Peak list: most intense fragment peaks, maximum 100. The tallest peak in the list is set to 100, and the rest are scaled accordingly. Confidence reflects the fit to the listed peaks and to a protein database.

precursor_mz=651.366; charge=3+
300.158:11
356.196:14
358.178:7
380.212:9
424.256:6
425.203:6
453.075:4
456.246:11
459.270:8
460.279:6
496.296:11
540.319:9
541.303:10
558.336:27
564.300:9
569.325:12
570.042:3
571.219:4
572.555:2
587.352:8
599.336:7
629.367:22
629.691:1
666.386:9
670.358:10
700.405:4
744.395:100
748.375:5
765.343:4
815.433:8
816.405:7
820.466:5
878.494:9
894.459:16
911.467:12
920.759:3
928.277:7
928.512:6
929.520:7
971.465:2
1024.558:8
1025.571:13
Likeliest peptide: LNQLEALEILADAVVNAR
Assignment confidence: probable
Modifications: none | Calculated monoisotopic mass: 1951.0738 Da | Intensity explained: 56% | Backbone bonds with an ion: 8 of 17 | Source protein: Uncharacterized protein (CHLRE_12g509750v5, A8IKI9) | Residues: 165-182 | Protein's organism: Chlamydomonas reinhardtii | Neutral mass: 1951.076 Da
Annotated peaks: 459.270 -> y4, 558.336 -> y5 +V, 629.367 -> y6 +A, 744.395 -> y7 +D, 815.433 -> y8 +A, 928.512 -> y9 +L, 356.196 -> b3 +LNQ, 911.467 -> b8, 1024.558 -> b9 +I, 541.303 -> y5-NH3, 456.246 -> y9-NH3^2, 894.459 -> b8-NH3, 929.520 -> y9 13C

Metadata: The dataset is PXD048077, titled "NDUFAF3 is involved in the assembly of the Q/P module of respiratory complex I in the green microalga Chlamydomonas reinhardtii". In terms of species, the sample is from Chlamydomonas reinhardtii. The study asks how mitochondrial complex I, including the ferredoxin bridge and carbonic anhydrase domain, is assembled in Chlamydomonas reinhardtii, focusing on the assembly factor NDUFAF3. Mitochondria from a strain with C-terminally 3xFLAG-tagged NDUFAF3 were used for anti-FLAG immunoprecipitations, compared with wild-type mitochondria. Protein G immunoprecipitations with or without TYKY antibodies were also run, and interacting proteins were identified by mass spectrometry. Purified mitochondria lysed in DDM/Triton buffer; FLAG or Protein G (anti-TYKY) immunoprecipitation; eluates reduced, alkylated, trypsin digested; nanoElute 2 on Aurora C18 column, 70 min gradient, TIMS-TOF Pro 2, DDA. Recorded for this sample: material: purified mitochondria; extract: immunoprecipitation eluate. The proteins were cleaved with trypsin. Measurements were performed with Q Exactive as the instrument.